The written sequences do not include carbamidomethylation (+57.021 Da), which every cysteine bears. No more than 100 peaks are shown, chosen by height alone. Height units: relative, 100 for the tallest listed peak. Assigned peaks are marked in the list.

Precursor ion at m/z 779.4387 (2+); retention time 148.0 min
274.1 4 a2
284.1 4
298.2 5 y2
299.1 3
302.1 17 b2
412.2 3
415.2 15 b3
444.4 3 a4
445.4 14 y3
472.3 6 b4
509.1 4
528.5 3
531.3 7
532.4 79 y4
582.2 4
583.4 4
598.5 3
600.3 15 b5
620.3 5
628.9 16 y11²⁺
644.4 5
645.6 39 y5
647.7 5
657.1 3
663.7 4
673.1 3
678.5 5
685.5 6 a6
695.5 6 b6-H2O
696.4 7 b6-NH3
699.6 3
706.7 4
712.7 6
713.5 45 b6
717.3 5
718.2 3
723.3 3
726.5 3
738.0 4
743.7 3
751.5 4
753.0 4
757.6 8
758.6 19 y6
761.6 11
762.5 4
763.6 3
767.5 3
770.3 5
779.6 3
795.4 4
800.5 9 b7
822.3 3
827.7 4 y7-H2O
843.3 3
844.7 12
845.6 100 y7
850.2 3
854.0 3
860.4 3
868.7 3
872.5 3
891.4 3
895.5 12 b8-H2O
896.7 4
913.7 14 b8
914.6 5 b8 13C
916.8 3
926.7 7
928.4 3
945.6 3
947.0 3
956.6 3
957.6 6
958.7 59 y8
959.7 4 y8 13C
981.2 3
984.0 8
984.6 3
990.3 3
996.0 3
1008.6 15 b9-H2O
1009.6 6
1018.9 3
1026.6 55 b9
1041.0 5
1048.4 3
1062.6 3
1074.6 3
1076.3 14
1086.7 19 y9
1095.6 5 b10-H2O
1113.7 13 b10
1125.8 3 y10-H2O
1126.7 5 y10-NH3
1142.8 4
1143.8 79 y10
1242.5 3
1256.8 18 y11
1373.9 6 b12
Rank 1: DWLGQISLISFLR(+10.01)
How sure: 99%
Next best: none close
Mods: a heavy SILAC label on R13
Formula: C67[13C]6H114N14[15N]4O19
Calculated monoisotopic mass: 1556.8590 Da
Error: +2.4 ppm
Explained intensity: 73%
Backbone bonds with an ion: 11 of 12
From protein: Tyrosine--tRNA ligase (tyrS, A6QHR2)
Protein positions: 126-138
Protein's organism: Staphylococcus aureus

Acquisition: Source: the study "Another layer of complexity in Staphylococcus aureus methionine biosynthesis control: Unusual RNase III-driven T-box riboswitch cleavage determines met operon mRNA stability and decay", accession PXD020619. Organism of origin: Staphylococcus aureus subsp. aureus str. Newman. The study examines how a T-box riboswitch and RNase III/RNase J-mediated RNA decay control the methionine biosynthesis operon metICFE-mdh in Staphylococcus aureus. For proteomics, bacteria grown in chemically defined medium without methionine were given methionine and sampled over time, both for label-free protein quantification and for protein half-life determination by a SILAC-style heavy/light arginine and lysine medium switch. Enzyme used for proteolysis: trypsin. The data were collected using CID fragmentation. Fragment m/z values are accurate only to about 0.5.